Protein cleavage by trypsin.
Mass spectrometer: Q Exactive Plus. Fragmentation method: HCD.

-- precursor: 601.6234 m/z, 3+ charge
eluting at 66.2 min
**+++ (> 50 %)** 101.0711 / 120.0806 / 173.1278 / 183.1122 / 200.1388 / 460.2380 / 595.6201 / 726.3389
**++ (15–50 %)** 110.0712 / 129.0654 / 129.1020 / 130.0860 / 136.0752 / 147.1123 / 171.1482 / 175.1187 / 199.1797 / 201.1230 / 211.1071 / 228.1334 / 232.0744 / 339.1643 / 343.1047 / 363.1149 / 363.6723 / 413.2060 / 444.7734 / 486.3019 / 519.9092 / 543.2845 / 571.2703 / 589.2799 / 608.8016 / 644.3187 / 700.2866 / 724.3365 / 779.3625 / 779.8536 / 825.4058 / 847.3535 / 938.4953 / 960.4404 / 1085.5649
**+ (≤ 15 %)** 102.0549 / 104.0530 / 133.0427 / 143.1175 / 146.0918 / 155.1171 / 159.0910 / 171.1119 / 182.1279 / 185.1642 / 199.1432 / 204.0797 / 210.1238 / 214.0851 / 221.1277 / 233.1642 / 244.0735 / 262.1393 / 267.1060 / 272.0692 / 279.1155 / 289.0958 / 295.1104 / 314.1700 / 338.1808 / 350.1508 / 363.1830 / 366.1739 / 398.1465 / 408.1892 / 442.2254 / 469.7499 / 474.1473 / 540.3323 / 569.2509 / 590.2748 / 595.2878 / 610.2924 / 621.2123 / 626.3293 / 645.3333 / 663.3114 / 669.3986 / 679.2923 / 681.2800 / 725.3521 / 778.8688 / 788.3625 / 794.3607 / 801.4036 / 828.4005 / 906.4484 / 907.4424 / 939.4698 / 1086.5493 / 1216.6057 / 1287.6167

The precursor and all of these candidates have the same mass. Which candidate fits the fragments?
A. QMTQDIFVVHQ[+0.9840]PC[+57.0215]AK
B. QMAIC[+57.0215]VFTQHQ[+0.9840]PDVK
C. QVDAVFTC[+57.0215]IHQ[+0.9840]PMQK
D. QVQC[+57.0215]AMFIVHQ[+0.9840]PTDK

Option: D; peptide: QVQC[+57.0215]AMFIVHQ[+0.9840]PTDK.

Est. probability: 0.99
Fragment ions: 147.11: y1 +K; 262.14: y2 +D; 363.18: y3 +T; 460.24: y4 +P; 589.28: y5 +Q[+0.9840]; 726.34: y6 +H; 363.67: y6 2+; 825.41: y7 +V; 413.21: y7 2+; 938.50: y8 +I; 469.75: y8 2+; 1085.56: y9 +F; 543.28: y9 2+; 1216.61: y10 +M; 608.80: y10 2+; 1287.62: y11 +A; 644.32: y11 2+; 724.34: y12 2+ +C[+57.0215]; 788.36: y13 2+ +Q; 228.13: b2 +QV; 129.10: y1-H2O; 130.09: y1-NH3; 442.23: y4-H2O; 571.27: y5-H2O; 779.36: y13-H2O 2+; 779.85: y13-NH3 2+; 210.12: b2-H2O; 211.11: b2-NH3; 338.18: b3-H2O; 339.16: b3-NH3; 569.25: b5-H2O; 700.29: b6-H2O; 847.35: b7-H2O; 960.44: b8-H2O; 663.31: b11-H2O 2+; 101.07: a1; 200.14: a2; 595.62: p-H2O 3+; 204.08: int C[+57.0215]A-CO; 232.07: int C[+57.0215]A; 267.11: int HQ[+0.9840]; 279.12: int MF; 289.10: int QC[+57.0215]; 350.15: int AMF; 363.11: int C[+57.0215]AM; 366.17: int VHQ[+0.9840]; 104.05: imm M; 110.07: imm H; 120.08: imm F; 133.04: imm C(cam)